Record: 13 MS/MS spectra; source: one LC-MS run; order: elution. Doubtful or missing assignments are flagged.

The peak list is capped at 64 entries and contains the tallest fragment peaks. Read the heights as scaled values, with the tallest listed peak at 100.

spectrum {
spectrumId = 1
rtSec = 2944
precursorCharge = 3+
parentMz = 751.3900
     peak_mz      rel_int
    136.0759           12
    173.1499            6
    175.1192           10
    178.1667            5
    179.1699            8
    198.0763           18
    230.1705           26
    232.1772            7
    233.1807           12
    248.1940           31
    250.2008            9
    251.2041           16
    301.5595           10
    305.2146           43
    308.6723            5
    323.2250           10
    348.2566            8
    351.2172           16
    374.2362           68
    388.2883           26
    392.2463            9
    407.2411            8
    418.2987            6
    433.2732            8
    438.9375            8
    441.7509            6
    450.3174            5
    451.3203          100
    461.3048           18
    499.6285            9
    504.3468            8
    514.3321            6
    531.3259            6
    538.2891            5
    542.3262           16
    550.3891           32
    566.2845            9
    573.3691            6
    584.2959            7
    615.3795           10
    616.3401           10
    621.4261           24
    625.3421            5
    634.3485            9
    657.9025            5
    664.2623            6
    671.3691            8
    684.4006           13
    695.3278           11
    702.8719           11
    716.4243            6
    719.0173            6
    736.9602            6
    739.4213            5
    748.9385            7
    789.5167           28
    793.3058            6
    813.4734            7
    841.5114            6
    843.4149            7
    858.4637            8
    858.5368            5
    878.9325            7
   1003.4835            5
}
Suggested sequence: no confident match

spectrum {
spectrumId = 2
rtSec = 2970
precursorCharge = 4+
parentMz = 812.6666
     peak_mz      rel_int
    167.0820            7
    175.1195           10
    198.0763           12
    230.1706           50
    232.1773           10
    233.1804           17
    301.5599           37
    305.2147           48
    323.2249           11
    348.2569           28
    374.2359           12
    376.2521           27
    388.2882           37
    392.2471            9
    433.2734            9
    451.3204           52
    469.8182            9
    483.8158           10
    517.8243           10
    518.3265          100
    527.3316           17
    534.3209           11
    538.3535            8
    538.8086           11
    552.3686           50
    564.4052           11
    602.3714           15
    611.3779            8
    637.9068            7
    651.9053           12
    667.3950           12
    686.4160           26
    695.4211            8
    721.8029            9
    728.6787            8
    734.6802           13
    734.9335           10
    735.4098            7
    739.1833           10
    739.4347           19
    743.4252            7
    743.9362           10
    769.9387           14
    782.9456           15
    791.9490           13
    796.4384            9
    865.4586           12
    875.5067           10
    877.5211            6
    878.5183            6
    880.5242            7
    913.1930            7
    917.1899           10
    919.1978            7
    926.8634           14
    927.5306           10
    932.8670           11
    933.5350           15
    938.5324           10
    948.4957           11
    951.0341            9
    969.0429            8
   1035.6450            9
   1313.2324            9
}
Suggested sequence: [TMTpro]-AGTK[TMTpro]S[Phospho]PAVS[Phospho]PSK[TMTpro]TS[Phospho]EDTK[TMTpro] (confidence 0.70); alternatively [TMTpro]-AGTK[TMTpro]S[Phospho]PAVS[Phospho]PSK[TMTpro]T[Phospho]SEDTK[TMTpro] (confidence 0.15); alternatively [TMTpro]-AGTK[TMTpro]S[Phospho]PAVS[Phospho]PS[Phospho]K[TMTpro]TSEDTK[TMTpro] (confidence 0.10)
These differ only in where the modification sits.
Species: Mus musculus
Assigned peaks (top candidate): 305.2147 tag ion, 348.2569 a1, 376.2521 b1, 433.2734 b2, 451.3204 y1, 483.8158 b4^2, 518.3265 b5-H3PO4^2, 534.3209 b3, 552.3686 y2, 602.3714 b7-H3PO4^2, 651.9053 b8-H3PO4^2, 667.3950 y3, 735.4098 b9-H3PO4^2, 743.4252 y8-H3PO4^2, 791.9490 y9-H3PO4^2, 796.4384 y4, 865.4586 y5-H3PO4, 1035.6450 b5-H3PO4

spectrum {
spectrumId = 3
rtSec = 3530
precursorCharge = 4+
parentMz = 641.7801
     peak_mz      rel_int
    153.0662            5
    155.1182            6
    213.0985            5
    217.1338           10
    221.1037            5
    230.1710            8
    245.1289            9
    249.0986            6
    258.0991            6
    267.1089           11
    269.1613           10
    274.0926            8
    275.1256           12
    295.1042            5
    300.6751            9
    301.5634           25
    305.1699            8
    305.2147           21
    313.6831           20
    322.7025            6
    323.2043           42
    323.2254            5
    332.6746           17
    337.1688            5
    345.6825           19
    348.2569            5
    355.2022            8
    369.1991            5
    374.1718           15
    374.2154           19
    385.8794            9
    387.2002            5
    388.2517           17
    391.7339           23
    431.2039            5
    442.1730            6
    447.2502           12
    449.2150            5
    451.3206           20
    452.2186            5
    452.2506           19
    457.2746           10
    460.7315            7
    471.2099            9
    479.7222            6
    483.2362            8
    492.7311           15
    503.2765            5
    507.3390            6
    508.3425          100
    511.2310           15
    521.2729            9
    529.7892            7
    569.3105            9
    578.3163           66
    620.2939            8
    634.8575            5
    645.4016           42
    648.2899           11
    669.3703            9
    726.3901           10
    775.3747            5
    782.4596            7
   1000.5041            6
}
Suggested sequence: [TMTpro]-M[Oxidation]S[Phospho]T[Phospho]SQNS[Phospho]IPFEHHGK[TMTpro] (confidence 0.40); alternatively [TMTpro]-M[Oxidation]S[Phospho]TS[Phospho]QNS[Phospho]IPFEHHGK[TMTpro] (confidence 0.40); alternatively [TMTpro]-M[Oxidation]ST[Phospho]S[Phospho]QNS[Phospho]IPFEHHGK[TMTpro] (confidence 0.15)
These differ only in where the modification sits.
Species: Mus musculus
Assigned peaks (top candidate): 217.1338 int(PF-CO), 245.1289 int(PF), 249.0986 int(EH-H2O), 267.1089 int(EH), 275.1256 int(HH), 305.2147 tag ion, 323.2043 y3^2, 374.1718 int(PFE), 385.8794 y7^3, 391.7339 y4^2, 447.2502 y5-H2O^2, 451.3206 y1, 452.2506 b1, 508.3425 y2, 511.2310 int(PFEH), 521.2729 b2-H3PO4, 529.7892 y6^2, 569.3105 y7-H2O^2, 578.3163 y7^2, 634.8575 y8^2, 645.4016 y3, 648.2899 int(PFEHH), 669.3703 y9-H3PO4^2, 726.3901 y10-H3PO4^2, 775.3747 y10^2, 782.4596 y4

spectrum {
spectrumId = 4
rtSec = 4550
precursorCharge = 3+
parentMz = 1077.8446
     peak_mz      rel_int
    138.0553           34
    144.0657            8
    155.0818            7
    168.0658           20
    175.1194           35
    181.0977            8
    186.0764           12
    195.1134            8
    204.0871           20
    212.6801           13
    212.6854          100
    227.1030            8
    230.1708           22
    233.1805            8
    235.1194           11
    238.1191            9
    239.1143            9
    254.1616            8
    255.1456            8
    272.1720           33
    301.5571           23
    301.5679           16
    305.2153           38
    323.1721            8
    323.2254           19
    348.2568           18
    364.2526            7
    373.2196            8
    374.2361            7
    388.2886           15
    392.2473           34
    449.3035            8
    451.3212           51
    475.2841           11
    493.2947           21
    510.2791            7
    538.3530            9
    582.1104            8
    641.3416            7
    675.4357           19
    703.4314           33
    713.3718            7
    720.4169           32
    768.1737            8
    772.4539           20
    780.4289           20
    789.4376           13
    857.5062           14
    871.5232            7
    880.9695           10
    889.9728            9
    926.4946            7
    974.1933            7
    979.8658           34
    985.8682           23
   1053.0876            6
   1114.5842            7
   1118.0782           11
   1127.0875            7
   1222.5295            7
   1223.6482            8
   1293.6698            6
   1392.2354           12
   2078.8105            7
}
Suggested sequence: [TMTpro]-STPLPGPPGS[Phospho]PRSSGGT[Phospho]PLHS[Phospho]PLHTPR (confidence 0.30); alternatively [TMTpro]-STPLPGPPGS[Phospho]PRS[Phospho]SGGTPLHS[Phospho]PLHTPR (confidence 0.25); alternatively [TMTpro]-STPLPGPPGS[Phospho]PRSS[Phospho]GGTPLHS[Phospho]PLHTPR (confidence 0.20); alternatively [TMTpro]-STPLPGPPGSPRS[Phospho]SGGT[Phospho]PLHS[Phospho]PLHTPR (confidence 0.05)
These differ only in where the modification sits.
Assigned peaks (top candidate): 175.1194 y1, 254.1616 y2-H2O, 255.1456 y2-NH3, 272.1720 y2, 305.2153 tag ion, 364.2526 a1, 373.2196 y3, 392.2473 b1, 475.2841 b2-H2O, 493.2947 b2, 510.2791 y4, 675.4357 a4, 703.4314 b4, 720.4169 y6, 789.4376 y7-H3PO4, 857.5062 b6, 926.4946 y8-H3PO4

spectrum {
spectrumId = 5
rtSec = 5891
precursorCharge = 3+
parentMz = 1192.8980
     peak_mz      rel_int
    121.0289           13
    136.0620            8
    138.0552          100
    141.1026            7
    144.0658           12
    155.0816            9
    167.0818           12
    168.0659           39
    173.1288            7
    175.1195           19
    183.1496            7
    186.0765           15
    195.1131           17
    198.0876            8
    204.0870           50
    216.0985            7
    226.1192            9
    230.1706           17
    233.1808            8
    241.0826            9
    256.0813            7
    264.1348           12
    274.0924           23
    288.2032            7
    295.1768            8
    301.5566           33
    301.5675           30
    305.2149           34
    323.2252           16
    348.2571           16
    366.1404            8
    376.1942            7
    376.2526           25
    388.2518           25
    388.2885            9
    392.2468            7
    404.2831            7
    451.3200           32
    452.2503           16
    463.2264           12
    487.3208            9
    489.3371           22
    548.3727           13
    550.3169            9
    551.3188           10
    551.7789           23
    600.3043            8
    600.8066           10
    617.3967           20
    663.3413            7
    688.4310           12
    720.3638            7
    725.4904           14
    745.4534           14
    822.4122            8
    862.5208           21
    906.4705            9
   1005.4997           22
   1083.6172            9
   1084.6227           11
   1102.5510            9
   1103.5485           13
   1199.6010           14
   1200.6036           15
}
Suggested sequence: [+304.2071]-AIQAGC[+58.0055]S[+79.9663]QEEDSVSLQSLSPPPSTGSLSNSR isolated at M+2 (confidence 0.35); alternatively [+304.2071]-AIQAGC[+58.0055]SQEEDSVSLQSLS[+79.9663]PPPSTGSLSNSR isolated at M+2 (confidence 0.35); alternatively [+304.2071]-AIQAGC[+58.0055]SQEEDS[+79.9663]VSLQSLSPPPSTGSLSNSR isolated at M+2 (confidence 0.05); alternatively [+304.2071]-AIQAGC[+58.0055]SQEEDSVSLQS[+79.9663]LSPPPSTGSLSNSR isolated at M+2 (confidence 0.05)
These differ only in where the modification sits.
Species: Mus musculus
Assigned peaks (top candidate): 175.1195 y1, 305.2149 tag ion, 348.2571 a1, 376.1942 y3, 376.2526 b1, 463.2264 y4, 489.3371 b2, 551.7789 y11^2, 600.3043 y12^2, 600.8066 y12^2 13C, 617.3967 b3, 663.3413 y6, 688.4310 b4, 720.3638 y7, 745.4534 b5, 906.4705 b6, 1005.4997 y10, 1102.5510 y11, 1103.5485 b8-H3PO4, 1199.6010 y12, 1200.6036 y12 13C

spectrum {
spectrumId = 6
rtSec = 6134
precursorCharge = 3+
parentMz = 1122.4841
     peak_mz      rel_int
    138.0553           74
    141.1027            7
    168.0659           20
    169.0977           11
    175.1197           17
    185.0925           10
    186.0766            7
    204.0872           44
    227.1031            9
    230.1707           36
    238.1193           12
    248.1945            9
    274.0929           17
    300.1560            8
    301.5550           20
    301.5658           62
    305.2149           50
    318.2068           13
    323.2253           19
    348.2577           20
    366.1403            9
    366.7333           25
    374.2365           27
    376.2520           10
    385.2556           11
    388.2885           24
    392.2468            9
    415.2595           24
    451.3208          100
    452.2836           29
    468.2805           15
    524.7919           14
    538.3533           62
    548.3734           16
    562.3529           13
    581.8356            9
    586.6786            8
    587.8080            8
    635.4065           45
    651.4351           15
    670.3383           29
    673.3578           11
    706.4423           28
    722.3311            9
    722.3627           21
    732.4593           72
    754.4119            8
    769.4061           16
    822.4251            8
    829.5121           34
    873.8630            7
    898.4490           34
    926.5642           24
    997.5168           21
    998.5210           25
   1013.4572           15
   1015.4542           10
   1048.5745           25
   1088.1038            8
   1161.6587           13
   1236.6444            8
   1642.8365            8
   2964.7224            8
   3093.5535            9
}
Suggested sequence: [+304.2071]-YSDVEVPASVTGHSFASDGDS[+79.9663]GTC[+58.0055]S[+79.9663]PLR isolated at M+2 (confidence 0.10); alternatively [+304.2071]-YSDVEVPASVTGHS[+79.9663]FASDGDSGTC[+58.0055]S[+79.9663]PLR isolated at M+2 (confidence 0.10); alternatively [+304.2071]-YSDVEVPASVTGHSFAS[+79.9663]DGDSGTC[+58.0055]S[+79.9663]PLR isolated at M+2 (confidence 0.05); alternatively [+304.2071]-YSDVEVPASVTGHS[+79.9663]FAS[+79.9663]DGDSGTC[+58.0055]SPLR isolated at M+2 (confidence 0.05)
These differ only in where the modification sits.
Assigned peaks (top candidate): 175.1197 y1, 305.2149 tag ion, 385.2556 y3, 468.2805 b1, 670.3383 b3, 769.4061 b4, 898.4490 b5, 997.5168 b6, 998.5210 b6 13C

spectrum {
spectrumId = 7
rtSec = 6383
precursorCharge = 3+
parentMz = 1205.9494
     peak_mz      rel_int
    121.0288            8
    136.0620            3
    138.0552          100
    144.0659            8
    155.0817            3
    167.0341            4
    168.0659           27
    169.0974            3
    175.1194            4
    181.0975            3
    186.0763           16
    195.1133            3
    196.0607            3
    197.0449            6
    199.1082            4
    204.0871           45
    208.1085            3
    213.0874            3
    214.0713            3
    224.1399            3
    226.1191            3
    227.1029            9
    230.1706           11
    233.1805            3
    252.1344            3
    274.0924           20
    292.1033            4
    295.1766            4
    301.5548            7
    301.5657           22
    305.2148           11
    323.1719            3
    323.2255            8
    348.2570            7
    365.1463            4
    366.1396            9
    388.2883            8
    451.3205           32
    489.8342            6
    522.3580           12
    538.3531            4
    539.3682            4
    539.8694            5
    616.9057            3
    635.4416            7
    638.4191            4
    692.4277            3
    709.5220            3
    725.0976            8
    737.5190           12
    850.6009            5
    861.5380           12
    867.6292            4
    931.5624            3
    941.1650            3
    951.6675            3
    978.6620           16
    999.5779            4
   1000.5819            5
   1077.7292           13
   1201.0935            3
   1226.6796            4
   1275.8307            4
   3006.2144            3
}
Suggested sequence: [TMTpro]-K[TMTpro]LQVPTPEEM[Oxidation]SNLT[Phospho]PESS[Phospho]PELAK[TMTpro] isolated at M+2 (confidence 0.40); alternatively [TMTpro]-K[TMTpro]LQVPTPEEM[Oxidation]SNLTPES[Phospho]S[Phospho]PELAK[TMTpro] isolated at M+2 (confidence 0.20); alternatively [TMTpro]-K[TMTpro]LQVPTPEEM[Oxidation]SNLT[Phospho]PES[Phospho]SPELAK[TMTpro] isolated at M+2 (confidence 0.10); alternatively [TMTpro]-K[TMTpro]LQVPTPEEM[Oxidation]S[Phospho]NLTPESS[Phospho]PELAK[TMTpro] isolated at M+2 (confidence 0.10)
These differ only in where the modification sits.
Assigned peaks (top candidate): 305.2148 tag ion, 451.3205 y1, 489.8342 b3^2, 522.3580 y2, 539.3682 b4^2, 539.8694 b4^2 13C, 635.4416 y3, 638.4191 b6^2, 709.5220 a1, 737.5190 b1, 850.6009 b2, 861.5380 y5, 978.6620 b3, 1077.7292 b4, 1275.8307 b6

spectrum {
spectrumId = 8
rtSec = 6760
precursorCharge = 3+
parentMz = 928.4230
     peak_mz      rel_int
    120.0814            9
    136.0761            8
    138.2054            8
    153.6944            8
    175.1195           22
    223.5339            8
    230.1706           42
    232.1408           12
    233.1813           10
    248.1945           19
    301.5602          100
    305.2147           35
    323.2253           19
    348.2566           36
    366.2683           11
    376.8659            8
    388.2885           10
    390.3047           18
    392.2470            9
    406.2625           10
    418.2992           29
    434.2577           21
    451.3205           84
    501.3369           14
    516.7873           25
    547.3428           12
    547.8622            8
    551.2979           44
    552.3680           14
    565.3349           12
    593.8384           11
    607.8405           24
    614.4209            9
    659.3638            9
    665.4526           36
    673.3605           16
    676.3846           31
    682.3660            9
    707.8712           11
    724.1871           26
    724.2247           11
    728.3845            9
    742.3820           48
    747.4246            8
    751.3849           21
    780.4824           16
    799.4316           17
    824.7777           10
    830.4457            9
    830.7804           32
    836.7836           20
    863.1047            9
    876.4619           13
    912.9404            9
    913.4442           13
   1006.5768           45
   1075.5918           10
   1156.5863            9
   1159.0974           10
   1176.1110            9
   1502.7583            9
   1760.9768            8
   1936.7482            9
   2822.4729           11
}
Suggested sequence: [TMTpro]-ELEAERS[Phospho]LMS[Phospho]S[Phospho]PEDLTK[TMTpro] (confidence 0.99)
Intensity explained: 37%; Backbone bonds with an ion: 11 of 16; Species: Mus musculus
Assigned peaks: 305.2147 tag ion, 406.2625 a1, 434.2577 b1, 451.3205 y1, 516.7873 b6^2, 547.3428 b2, 551.2979 b7-H3PO4^2, 552.3680 y2, 607.8405 b8-H3PO4^2, 665.4526 y3, 673.3605 b9-H3PO4^2, 676.3846 b3, 747.4246 b4, 780.4824 y4, 876.4619 b5, 1006.5768 y6, 1075.5918 y7-H3PO4

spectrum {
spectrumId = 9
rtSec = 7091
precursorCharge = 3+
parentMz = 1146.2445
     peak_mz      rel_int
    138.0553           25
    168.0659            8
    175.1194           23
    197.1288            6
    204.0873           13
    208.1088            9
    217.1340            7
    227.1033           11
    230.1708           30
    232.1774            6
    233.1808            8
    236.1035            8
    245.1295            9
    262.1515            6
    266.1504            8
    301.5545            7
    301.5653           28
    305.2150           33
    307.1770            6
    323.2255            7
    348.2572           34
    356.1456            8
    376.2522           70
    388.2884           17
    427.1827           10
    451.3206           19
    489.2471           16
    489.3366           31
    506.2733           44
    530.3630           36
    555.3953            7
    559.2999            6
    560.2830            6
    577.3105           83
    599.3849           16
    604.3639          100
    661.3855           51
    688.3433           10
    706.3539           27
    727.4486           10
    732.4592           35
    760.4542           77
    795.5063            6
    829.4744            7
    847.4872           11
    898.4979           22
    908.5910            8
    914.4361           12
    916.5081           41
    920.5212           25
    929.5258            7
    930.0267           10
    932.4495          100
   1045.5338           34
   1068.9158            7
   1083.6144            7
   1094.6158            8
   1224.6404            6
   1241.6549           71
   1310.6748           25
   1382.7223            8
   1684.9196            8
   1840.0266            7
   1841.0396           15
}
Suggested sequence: [TMTpro]-ALN[Deamidated]GVS[Phospho]S[Phospho]PVSSNPK[TMTpro]SPVLPEEAPFSR isolated at M+1 (confidence 0.90)
Intensity explained: 74%; Backbone bonds with an ion: 14 of 25; Species: Mus musculus
Assigned peaks: 175.1194 y1, 197.1288 int(PV), 227.1033 int(PE), 245.1295 y4-NH3^2, 262.1515 y2, 305.2150 tag ion, 348.2572 a1, 356.1456 int(PEE), 376.2522 b1, 427.1827 int(PEEA), 489.2471 y4-NH3, 489.3366 b2, 506.2733 y4, 530.3630 int(PK[TMTpro]), 559.2999 y5-H2O, 560.2830 y5-NH3, 577.3105 y5, 604.3639 b3, 661.3855 b4, 688.3433 y6-H2O, 706.3539 y6, 732.4592 a5, 760.4542 b5, 829.4744 b6-H3PO4, 914.4361 y8-H2O, 920.5212 y14-H2O^2, 929.5258 y14^2, 930.0267 y14^2 13C, 932.4495 y8, 1045.5338 y9, 1241.6549 y11, 1310.6748 y12-H2O, 1840.0266 y14-H2O, 1841.0396 y14-H2O 13C

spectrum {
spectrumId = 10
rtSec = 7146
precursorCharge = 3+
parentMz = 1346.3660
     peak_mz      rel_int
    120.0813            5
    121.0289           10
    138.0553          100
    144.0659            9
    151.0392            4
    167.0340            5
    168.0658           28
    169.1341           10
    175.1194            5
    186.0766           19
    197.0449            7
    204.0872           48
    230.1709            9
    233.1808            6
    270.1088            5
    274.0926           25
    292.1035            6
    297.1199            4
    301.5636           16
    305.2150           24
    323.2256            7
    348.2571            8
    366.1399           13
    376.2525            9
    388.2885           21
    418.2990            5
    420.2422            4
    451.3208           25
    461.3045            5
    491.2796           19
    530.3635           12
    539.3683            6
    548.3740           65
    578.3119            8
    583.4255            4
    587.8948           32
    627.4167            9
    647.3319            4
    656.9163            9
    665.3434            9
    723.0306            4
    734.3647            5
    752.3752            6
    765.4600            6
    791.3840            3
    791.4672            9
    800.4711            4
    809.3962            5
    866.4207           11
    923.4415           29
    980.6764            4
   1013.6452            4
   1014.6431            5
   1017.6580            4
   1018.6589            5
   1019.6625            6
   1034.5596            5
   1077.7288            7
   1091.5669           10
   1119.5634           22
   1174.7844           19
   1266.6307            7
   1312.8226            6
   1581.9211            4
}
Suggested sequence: [TMTpro]-ADSSSGGGPVFSSTGILEQGLSPGDSS[Phospho]PPK[TMTpro]PK[TMTpro] isolated at M+1 (confidence 0.75); alternatively [TMTpro]-ADSSSGGGPVFSSTGILEQGLSPGDS[Phospho]SPPK[TMTpro]PK[TMTpro] isolated at M+1 (confidence 0.15)
These differ only in where the modification sits.
Species: Mus musculus
Assigned peaks (top candidate): 120.0813 immonium F, 270.1088 int(PGD), 305.2150 tag ion, 348.2571 a1, 376.2525 b1, 451.3208 y1, 491.2796 b2, 530.3635 y2-H2O, 539.3683 y4^2, 548.3740 y2, 578.3119 b3, 587.8948 y5^2, 627.4167 int(PPK[TMTpro]), 647.3319 b4-H2O, 665.3434 b4, 734.3647 b5-H2O, 752.3752 b5, 791.3840 b6-H2O, 800.4711 y10-H3PO4^2, 809.3962 b6, 866.4207 b7, 923.4415 b8, 980.6764 y3, 1077.7288 y4, 1091.5669 a10, 1119.5634 b10, 1174.7844 y5, 1266.6307 b11

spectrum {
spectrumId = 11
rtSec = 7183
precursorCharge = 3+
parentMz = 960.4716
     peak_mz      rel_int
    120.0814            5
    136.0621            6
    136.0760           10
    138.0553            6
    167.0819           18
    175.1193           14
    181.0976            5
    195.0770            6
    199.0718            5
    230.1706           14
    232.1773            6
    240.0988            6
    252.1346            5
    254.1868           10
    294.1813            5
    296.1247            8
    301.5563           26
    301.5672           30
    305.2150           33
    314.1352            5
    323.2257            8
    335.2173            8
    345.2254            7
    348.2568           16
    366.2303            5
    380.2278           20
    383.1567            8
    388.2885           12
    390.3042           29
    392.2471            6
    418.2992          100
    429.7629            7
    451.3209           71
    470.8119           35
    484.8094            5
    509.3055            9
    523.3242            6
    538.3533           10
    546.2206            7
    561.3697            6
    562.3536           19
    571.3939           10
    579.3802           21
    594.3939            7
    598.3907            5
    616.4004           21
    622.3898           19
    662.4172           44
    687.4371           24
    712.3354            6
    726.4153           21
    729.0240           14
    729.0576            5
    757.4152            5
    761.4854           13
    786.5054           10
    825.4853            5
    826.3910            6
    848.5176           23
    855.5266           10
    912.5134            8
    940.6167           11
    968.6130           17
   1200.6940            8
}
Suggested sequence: [TMTpro]-LPTAVS[Phospho]LYS[Phospho]PTDEQSVM[Oxidation]QK[TMTpro] isolated at M+1 (confidence 0.80); alternatively [TMTpro]-LPTAVS[Phospho]LYSPT[Phospho]DEQSVM[Oxidation]QK[TMTpro] isolated at M+1 (confidence 0.10); alternatively [TMTpro]-LPTAVS[Phospho]LY[Phospho]SPTDEQSVM[Oxidation]QK[TMTpro] isolated at M+1 (confidence 0.05)
These differ only in where the modification sits.
Species: Mus musculus
Assigned peaks (top candidate): 136.0760 immonium Y, 296.1247 int(PTD-H2O), 305.2150 tag ion, 314.1352 int(PTD), 390.3042 a1, 418.2992 b1, 451.3209 y1, 561.3697 y2-H2O, 562.3536 y2-NH3, 579.3802 y2, 598.3907 b3-H2O, 616.4004 b3, 662.4172 y3-CH4SO, 687.4371 b4, 726.4153 y3, 761.4854 y4-CH4SO, 786.5054 b5, 825.4853 y4, 848.5176 y5-CH4SO, 855.5266 b6-H3PO4, 912.5134 y5, 968.6130 b7-H3PO4

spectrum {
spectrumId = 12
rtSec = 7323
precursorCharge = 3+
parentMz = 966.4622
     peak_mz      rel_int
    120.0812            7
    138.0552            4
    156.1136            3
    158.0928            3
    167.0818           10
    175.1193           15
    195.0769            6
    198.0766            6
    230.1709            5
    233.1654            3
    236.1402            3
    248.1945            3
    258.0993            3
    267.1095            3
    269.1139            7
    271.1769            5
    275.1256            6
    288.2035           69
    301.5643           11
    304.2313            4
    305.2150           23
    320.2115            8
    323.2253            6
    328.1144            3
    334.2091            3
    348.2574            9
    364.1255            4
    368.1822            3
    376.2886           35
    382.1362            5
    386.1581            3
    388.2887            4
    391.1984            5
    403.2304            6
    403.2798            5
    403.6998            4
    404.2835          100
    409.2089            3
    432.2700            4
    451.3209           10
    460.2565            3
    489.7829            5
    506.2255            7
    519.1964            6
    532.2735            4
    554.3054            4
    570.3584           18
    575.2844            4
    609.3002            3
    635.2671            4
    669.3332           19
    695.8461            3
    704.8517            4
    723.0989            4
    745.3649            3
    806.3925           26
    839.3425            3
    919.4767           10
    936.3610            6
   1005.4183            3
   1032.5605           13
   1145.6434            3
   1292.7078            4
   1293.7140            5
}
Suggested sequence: [TMTpro]-VPS[Phospho]PLT[Phospho]DEEGDFILIHHEDLR isolated at M+1 (confidence 0.99)
Intensity explained: 67%; Backbone bonds with an ion: 11 of 20; Species: Mus musculus
Assigned peaks: 120.0812 immonium F, 158.0928 y1-NH3, 175.1193 y1, 267.1095 int(HE), 271.1769 y2-NH3, 275.1256 int(HH), 288.2035 y2, 305.2150 tag ion, 364.1255 int(HED-H2O), 376.2886 a1, 382.1362 int(HED), 403.2304 y3, 403.6998 y6^2, 404.2835 b1, 519.1964 int(HHED), 532.2735 y4, 570.3584 b3-H3PO4, 669.3332 y5, 806.3925 y6, 919.4767 y7, 1032.5605 y8, 1145.6434 y9, 1292.7078 y10, 1293.7140 y10 13C

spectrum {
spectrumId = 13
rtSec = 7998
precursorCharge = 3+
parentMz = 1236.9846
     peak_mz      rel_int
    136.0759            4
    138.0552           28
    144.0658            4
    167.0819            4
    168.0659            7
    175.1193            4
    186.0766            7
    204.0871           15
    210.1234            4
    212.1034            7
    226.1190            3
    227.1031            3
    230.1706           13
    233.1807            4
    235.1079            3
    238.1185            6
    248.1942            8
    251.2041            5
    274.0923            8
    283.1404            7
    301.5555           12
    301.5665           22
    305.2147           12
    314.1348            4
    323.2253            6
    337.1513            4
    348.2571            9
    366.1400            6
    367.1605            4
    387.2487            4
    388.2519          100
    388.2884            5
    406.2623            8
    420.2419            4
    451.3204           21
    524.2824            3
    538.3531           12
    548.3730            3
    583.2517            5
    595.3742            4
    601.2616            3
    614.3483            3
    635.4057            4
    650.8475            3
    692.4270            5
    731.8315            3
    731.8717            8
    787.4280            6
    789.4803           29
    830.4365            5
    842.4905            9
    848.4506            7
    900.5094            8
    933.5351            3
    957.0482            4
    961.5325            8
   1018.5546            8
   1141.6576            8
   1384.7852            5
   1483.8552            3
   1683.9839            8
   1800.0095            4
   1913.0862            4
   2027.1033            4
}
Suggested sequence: [TMTpro]-T[Phospho]PESFLGPNAALVDLDSLVSRPGPTPPGSK[TMTpro] isolated at M+1 (confidence 0.40); alternatively [TMTpro]-T[Phospho]PESFLGPN[Deamidated]AALVDLDSLVSRPGPTPPGSK[TMTpro] (confidence 0.30); alternatively [TMTpro]-TPES[Phospho]FLGPNAALVDLDSLVSRPGPTPPGSK[TMTpro] isolated at M+1 (confidence 0.20)
Species: Mus musculus
Assigned peaks (top candidate): 283.1404 int(PNA), 305.2147 tag ion, 314.1348 int(PES), 451.3204 y1, 538.3531 y2, 595.3742 y3, 614.3483 b3-H3PO4, 692.4270 y4, 789.4803 y5, 842.4905 y14^2, 848.4506 b5-H3PO4, 961.5325 b6-H3PO4, 1018.5546 b7-H3PO4, 1141.6576 y9, 1384.7852 y11, 1483.8552 y12, 1683.9839 y14, 2027.1033 y17

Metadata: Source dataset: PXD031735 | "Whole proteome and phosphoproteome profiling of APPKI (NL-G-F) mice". The sample is from Mus musculus. Sample conditions: material: brain. The sample was digested using trypsin. Acquisition details: instrument Q Exactive HF, fragmentation HCD.